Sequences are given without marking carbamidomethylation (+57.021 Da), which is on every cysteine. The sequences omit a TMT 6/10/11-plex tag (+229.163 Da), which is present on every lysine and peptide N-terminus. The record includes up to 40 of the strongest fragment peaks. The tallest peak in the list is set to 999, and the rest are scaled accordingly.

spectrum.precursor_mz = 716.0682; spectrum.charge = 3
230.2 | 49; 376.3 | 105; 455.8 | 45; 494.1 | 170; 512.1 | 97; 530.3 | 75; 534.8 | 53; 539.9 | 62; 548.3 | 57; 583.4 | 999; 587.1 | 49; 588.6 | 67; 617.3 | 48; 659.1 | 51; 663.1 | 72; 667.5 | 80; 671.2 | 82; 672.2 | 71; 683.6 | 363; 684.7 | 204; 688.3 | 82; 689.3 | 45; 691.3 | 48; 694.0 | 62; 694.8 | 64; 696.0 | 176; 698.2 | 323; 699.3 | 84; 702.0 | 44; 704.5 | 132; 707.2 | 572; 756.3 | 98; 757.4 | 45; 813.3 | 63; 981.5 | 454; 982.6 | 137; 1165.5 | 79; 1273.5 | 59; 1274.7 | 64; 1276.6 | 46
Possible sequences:
1. TNPTIGPAPPPQGPTDK (fairly confident, 90%)
PTMs: only the fixed ones
Formula: C90[13C]8H158N22[15N]2O29
Precursor error: -0.4 ppm
Matched intensity: 44%
Bonds covered: 5 of 16
Protein match: SLIT-ROBO Rho GTPase-activating protein 1 (SRGAP1, Q7Z6B7)
Location: 1065-1081
Neutral mass: 2145.183 Da
Order taken from the database: T1-I5, P7-A8, P10-D16
Matched peaks: y9²⁺ at 583.4 | b8 at 981.5 | y12²⁺ at 696.0 | b8 iso1 at 982.6 | y1 at 376.3 | b5 at 756.3 | y4-H2O at 671.2 | y11²⁺ at 667.5 | y9 at 1165.5 | b6 at 813.3 | b9²⁺ at 539.9 | y8²⁺ at 534.8 | b5 iso1 at 757.4

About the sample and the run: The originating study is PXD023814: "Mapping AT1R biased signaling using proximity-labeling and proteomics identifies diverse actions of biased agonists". Organism(s): Homo sapiens. Sample details: material: cells (streptavidin-enriched proximity-labeled proteins); genotype: doxycycline-inducible AT1R-APEX overexpression; extract: biotin-streptavidin enrichment; method: TMT multiplexed labeling, Orbitrap. The proteins were cleaved with trypsin. Precursor fragmentation: CID. MS2 resolution: low (0.5 m/z tolerance).